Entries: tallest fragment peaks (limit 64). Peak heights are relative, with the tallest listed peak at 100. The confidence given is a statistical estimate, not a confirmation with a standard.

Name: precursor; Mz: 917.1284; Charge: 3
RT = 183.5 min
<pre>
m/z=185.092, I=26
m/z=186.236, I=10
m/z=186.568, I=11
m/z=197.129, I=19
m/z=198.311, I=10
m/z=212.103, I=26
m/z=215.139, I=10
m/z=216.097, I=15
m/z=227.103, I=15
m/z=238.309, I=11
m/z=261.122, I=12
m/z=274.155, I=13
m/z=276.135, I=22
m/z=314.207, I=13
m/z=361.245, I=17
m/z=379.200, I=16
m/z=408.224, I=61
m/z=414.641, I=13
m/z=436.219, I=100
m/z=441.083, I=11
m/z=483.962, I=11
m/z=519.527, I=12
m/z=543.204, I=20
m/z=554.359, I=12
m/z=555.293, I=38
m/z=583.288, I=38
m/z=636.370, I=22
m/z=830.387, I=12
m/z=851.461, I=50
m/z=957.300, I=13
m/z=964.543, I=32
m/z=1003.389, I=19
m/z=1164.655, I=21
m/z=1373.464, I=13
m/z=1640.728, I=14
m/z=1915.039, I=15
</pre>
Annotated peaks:
- 185.092: int PS
- 197.129: a2
- 212.103: int GPG
- 215.139: int TL
- 216.097: int SQ
- 261.122: int YP
- 276.135: int QF
- 314.207: int SIL
- 361.245: y3
- 379.200: b4
- 408.224: a5
- 436.219: b5
- 543.204: int PSEND
- 555.293: a6
- 583.288: b6
- 636.370: y5
- 851.461: y7
- 964.543: y8
- 1164.655: y10
Plausible peptides:
1) [-17.0265]-QIGPGFYPSLPSENDSILSQFQTLK [good, 90%]
Error: -0.5 ppm | Share of listed intensity explained: 72% | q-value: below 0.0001 | Protein match: CRISPR-associated protein, CT1972 family (CT1972, Q8KB26) | Residues: 123-147 | Stretches of unproven order: Q1-P4, Y7-D15, S16-I17, S19-Q20, F21-Q22, T23-K25

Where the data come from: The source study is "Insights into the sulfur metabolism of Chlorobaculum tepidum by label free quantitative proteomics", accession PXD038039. The sample derives from Chlorobaculum tepidum TLS. The sample: material: whole cell lysate; time: 40 hours post incubation. The sample was digested using trypsin. The method of fragmentation was HCD.